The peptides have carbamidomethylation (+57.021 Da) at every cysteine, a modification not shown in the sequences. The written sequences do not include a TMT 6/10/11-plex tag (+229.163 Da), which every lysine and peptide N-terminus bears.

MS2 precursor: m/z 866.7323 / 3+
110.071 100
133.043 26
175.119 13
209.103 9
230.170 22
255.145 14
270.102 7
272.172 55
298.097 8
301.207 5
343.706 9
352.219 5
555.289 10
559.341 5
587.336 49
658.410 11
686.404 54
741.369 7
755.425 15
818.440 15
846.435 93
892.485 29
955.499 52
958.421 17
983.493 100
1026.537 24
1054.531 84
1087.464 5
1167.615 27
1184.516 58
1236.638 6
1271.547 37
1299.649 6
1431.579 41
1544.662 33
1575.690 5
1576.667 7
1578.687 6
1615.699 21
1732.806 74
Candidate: ATGQVCHALCSPEGCWGPEPR
Confidence: 99%
Mods: only the fixed ones
Elemental formula: C106[13C]4H169N32[15N]O34S3
Error: -1.0 ppm
Bond coverage: 15 of 20
Taxon: Homo sapiens
Order taken from the database: T2-Q4, G14-C15, G17-E19
Interpreted peaks:
110.071 100 immonium H
133.043 26 immonium C(cam)
175.119 13 y1
209.103 9 internal-HA
230.170 22 intact tag
255.145 14 y2-NH3
270.102 7 internal-CH-CO
272.172 55 y2
298.097 8 internal-CH
301.207 5 b1
343.706 9 unknown
352.219 5 unknown
555.289 10 y5
559.341 5 a4
587.336 49 b4
658.410 11 a5
686.404 54 b5
741.369 7 y6
755.425 15 unknown
818.440 15 a6
846.435 93 b6
892.485 29 unknown
955.499 52 a7
958.421 17 y8
983.493 100 b7
1026.537 24 a8
1054.531 84 b8
1087.464 5 y9
1167.615 27 b9
1184.516 58 y10
1236.638 6 unknown
1271.547 37 y11
1299.649 6 unknown
1431.579 41 y12
1544.662 33 y13
1575.690 5 unknown
1576.667 7 unknown
1578.687 6 unknown
1615.699 21 y14
1732.806 74 unknown

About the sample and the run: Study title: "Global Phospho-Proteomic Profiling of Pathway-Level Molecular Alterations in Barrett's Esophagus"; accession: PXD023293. Sample origin: Homo sapiens. Sample conditions: material: esophageal biopsy; multiplexed: Barrett's esophagus, paired adjacent normal and non-Barrett's control biopsies. Proteins were digested with trypsin. Which instrument? Q Exactive HF-X. Fragment m/z values are singly charged equivalents where a charge could be assigned, and as recorded otherwise.